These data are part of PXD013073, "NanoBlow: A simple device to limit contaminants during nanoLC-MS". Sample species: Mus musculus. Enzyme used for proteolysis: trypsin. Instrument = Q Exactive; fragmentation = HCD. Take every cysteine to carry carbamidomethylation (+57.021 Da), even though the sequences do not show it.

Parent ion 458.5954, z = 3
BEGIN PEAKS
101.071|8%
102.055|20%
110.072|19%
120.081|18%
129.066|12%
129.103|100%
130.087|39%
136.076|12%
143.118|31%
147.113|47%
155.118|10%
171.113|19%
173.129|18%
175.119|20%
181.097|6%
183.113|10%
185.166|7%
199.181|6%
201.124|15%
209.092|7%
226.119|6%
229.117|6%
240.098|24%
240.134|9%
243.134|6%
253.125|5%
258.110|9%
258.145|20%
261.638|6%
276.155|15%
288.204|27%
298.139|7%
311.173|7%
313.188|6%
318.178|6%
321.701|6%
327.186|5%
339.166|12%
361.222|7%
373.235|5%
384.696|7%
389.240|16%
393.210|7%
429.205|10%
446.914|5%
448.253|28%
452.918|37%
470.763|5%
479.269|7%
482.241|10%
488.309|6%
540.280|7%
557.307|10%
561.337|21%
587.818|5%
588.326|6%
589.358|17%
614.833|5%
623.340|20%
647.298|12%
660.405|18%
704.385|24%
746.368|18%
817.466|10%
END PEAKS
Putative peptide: KANDKLDTVLEK (secure)
Formula: C59H104N16O21 | Error: +5.9 ppm | Share of listed intensity explained: 47% | Cleavages seen: 10 of 11 | Source protein: Microtubule-associated protein 2 (Map2, P20357) | Order not shown by the fragments: N3-D4
Annotation: 102.06 (Imm-E), 129.10 (y1-H2O), 130.09 (y1-NH3), 147.11 (y1), 183.11 (b2-NH3), 258.15 (y2-H2O), 276.16 (y2), 327.19 (b6-NH3++), 384.70 (b7-NH3++), 389.24 (y3), 393.21 (b7++), 429.21 (b4), 452.92 (prec-NH3+++), 488.31 (y4), 540.28 (b5-NH3), 557.31 (b5), 587.82 (y10++), 589.36 (y5), 614.83 (y11-NH3++), 623.34 (y11++), 704.39 (y6), 817.47 (y7)